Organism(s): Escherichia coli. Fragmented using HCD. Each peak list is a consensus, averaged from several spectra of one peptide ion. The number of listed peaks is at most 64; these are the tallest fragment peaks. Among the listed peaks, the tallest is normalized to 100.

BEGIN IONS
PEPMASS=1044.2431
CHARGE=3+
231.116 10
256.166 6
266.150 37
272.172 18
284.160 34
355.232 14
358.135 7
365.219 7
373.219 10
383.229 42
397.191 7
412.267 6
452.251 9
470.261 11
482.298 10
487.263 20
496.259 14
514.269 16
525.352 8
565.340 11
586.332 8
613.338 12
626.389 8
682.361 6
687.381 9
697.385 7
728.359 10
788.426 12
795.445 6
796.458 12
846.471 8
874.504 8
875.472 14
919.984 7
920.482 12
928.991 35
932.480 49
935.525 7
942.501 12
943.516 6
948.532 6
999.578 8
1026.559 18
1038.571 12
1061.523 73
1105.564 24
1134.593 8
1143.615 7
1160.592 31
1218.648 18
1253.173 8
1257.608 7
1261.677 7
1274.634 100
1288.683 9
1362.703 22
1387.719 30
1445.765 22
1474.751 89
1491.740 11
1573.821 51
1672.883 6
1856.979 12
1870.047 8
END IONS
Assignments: 412.267 y3 | 525.352 y4 | 942.501 y8 | 1105.564 y9 | 1218.648 y10 | 1445.765 y12 | 1870.047 y16 | 935.525 y16(2+) | 999.578 y17(2+) | 1253.173 y22(2+) | 1288.683 y23(2+) | 626.389 b6 | 846.471 b8 | 1261.677 b12 | 948.532 b18-NH3(2+) | 1143.615 b21-NH3(2+) | 1038.571 parent-NH3(3+) | 943.516 y8 iso1
Best candidate: KLLAEAGYTADKPLTINLLYNTSDLHKK
Reliability: probable, 90%
Alternative assignments: none close
Calculated monoisotopic mass: 3129.7074 Da | Matched intensity: 16% | Cleavages seen: 11 of 27 | Source protein: Periplasmic oligopeptide-binding protein OppA (oppA, P23843) | Residues: 372-399